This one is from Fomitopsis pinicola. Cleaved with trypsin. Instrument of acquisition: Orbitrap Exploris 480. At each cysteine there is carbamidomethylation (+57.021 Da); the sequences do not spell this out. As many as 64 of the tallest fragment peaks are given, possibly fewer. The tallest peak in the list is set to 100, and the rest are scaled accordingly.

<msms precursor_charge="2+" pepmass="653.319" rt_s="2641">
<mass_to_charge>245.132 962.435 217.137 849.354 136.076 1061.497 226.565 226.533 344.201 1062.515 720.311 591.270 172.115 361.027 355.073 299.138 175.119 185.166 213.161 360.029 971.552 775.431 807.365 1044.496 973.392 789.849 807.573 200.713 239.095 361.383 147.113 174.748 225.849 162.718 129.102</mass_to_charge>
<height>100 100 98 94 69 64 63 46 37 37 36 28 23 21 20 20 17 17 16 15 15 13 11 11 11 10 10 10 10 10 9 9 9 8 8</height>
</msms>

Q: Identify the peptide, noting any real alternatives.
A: MLVIEECANAR
Estimated confidence: 99%
Alternative assignments: nothing close

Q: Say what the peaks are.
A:
y1: 175.119
internal-LV-CO: 185.166
internal-LV: 213.161
a2: 217.137
b2: 245.132
b3: 344.201
y5: 591.270
y6: 720.311
y7: 849.354
y8: 962.435
y9: 1061.497